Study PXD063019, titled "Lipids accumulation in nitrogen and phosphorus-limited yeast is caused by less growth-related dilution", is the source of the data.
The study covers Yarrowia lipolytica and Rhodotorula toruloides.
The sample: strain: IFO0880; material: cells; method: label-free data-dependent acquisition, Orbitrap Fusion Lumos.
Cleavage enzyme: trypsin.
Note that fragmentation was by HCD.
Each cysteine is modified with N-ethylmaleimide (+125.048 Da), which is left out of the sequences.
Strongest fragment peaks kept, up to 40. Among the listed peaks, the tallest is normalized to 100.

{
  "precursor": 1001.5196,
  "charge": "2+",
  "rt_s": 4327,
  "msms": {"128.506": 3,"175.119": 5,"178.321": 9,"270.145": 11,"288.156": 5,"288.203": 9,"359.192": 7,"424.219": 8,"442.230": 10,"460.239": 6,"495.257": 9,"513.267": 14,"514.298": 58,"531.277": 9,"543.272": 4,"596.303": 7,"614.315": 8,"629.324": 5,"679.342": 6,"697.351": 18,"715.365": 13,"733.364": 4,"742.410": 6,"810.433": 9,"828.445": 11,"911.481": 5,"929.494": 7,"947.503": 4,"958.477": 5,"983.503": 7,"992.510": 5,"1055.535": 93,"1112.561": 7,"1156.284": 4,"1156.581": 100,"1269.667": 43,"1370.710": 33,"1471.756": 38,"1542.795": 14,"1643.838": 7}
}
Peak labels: 175.12 is y1 +R, 288.20 is y2 +L, 514.30 is y4 +PE, 629.32 is y5 +D, 742.41 is y6 +L, 958.48 is y8 +SE, 1055.54 is y9 +P, 1156.58 is y10 +T, 1269.67 is y11 +I, 1370.71 is y12 +T, 1471.76 is y13 +T, 1542.80 is y14 +A, 1643.84 is y15 +T, 288.16 is b3 +SSL, 359.19 is b4 +A, 460.24 is b5 +T, 531.28 is b6 +A, 733.36 is b8 +TT, 947.50 is b10 +IT, 270.15 is b3-H2O, 442.23 is b5-H2O, 513.27 is b6-H2O, 614.32 is b7-H2O, 715.37 is b8-H2O, 828.45 is b9-H2O, 929.49 is b10-H2O, 992.51 is prec-H2O^2
Call: SSLATATTITPSELDPELR
Confidence in the match: confident, 99%
Could also be: none in contention
PTMs: none | Backbone bonds with an ion: 14 of 18 | Source protein: Metalloenzyme, LuxS/M16 peptidase-like protein (FGENESH: predicted gene_8.116, A0A0K3CIU1) | Location: 21-39 | Order taken from the database: S1-L3, S12-E13, P16-E17